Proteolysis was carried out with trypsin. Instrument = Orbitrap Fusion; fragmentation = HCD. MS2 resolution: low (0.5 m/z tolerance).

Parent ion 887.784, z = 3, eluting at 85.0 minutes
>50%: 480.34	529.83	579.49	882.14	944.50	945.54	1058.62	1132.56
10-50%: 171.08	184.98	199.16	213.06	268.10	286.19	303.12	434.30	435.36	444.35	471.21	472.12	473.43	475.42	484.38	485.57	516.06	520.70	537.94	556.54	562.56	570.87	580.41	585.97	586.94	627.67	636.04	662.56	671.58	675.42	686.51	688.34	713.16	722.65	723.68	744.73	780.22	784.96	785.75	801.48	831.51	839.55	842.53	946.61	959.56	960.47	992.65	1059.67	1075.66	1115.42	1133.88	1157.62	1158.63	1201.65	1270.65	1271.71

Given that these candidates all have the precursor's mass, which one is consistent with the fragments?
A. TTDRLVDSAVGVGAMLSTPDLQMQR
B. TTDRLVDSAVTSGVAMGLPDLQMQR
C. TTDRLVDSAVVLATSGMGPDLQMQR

C; TTDRLVDSAVVLATSGMGPDLQMQR.

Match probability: 0.99
Marked peaks: 303.12 is y2 +QR, 434.30 is y3 +M, 675.42 is y5 +LQ, 444.35 is y7^2+ +PD, 944.50 is y8 +G, 1075.66 is y9 +M, 1132.56 is y10 +G, 686.51 is b6, 801.48 is b7 +D, 959.56 is b9 +SA, 480.34 is b9^2+, 1058.62 is b10 +V, 529.83 is b10^2+, 1157.62 is b11 +V, 579.49 is b11^2+, 1270.65 is b12 +L, 636.04 is b12^2+, 671.58 is b13^2+ +A, 286.19 is y2-NH3, 662.56 is b13-H2O^2+, 713.16 is b14-H2O^2+, 784.96 is b16-H2O^2+, 882.14 is prec-H2O^3+, 945.54 is y8 M+1, 960.47 is b9 M+1, 1059.67 is b10 M+1, 1158.63 is b11 M+1, 1271.71 is b12 M+1